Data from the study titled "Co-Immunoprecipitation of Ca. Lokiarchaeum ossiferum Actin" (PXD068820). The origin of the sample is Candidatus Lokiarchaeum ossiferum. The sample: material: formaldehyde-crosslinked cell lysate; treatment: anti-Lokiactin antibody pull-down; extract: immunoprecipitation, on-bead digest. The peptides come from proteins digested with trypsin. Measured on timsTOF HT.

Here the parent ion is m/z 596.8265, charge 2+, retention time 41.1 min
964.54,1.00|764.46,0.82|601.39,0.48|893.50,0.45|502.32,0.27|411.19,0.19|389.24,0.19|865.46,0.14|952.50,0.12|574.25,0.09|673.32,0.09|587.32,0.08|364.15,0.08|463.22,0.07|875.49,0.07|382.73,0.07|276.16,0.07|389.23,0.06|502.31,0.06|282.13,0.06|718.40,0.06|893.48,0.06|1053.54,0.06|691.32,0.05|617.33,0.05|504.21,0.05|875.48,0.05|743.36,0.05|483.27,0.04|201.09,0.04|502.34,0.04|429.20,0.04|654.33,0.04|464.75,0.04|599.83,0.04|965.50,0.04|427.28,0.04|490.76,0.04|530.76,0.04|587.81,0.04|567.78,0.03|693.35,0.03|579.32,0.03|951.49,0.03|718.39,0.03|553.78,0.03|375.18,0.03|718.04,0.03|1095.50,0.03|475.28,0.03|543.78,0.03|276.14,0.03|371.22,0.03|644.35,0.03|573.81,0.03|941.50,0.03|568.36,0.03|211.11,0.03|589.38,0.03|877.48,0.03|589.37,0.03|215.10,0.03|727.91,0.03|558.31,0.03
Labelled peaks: y2 +EK (276.16) | y3 +L (389.24) | y4 +I (502.32) | y5 +V (601.39) | y6 +Y (764.46) | y6 2+ (382.73) | y7 +E (893.50) | y8 +A (964.54) | b4 (429.20) | b6 +YV (691.32) | y7-H2O (875.48) | b2-H2O (211.11) | b4-H2O (411.19) | b5-H2O (574.25) | b6-H2O (673.32) | parent-H2O 2+ (587.81) | internal-AE (201.09) | internal-AEY (364.15) | internal-VAEY (463.22)
Candidates:
1. EVAEYVILEK - 99%
Monoisotopic mass: 1191.6387 Da
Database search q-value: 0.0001
Source protein: Bifunctional purine biosynthesis protein PurH (NEF87_001437, A0ABY6HNS5)
Protein positions: 336-345
Taxon: Candidatus Lokiarchaeum
Neutral mass: 1191.638 Da
Order not fixed by the main ion series: E1-V2, E9-K10